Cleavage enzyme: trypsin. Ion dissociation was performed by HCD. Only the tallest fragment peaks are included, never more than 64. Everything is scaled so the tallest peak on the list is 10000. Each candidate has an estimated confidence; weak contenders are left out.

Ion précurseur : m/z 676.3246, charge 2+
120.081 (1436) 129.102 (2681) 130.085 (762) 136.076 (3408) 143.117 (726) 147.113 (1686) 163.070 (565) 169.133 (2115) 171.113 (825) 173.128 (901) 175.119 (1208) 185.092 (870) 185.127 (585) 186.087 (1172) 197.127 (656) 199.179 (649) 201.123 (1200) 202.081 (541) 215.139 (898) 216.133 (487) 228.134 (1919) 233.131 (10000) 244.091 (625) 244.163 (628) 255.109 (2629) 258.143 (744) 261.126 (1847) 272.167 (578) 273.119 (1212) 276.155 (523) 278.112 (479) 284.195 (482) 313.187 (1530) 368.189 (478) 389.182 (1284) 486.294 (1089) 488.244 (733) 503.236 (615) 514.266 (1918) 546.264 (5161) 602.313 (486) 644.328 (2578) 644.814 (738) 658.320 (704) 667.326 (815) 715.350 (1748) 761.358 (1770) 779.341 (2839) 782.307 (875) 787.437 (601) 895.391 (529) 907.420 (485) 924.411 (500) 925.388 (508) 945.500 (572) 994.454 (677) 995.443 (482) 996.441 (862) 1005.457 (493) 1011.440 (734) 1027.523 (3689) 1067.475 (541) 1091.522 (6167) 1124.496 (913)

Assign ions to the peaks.
147.11 y1 +K
276.16 y2 +E
779.34 y6
1091.52 y9 +PSK
546.26 y9^2
261.13 b2 +M(ox)I
129.10 y1-H2O
130.09 y1-NH3
258.14 y2-H2O
1027.52 y9-CH4SO
514.27 y9-CH4SO^2
197.13 b2-CH4SO
233.13 a2
644.33 parent-CH4SO^2
313.19 internal PSK

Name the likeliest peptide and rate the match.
{"M(ox)IPSKPM(ox)C(cam)VEK": 0.99}

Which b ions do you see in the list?
b2.

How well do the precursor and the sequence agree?
m/z (calc) = 676.3246; error = +0.1 ppm.

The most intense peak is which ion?
The ion a2 accounts for m/z 233.131: the first 2 residues (MI), charge 1+, minus CO.

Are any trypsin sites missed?
No site was missed.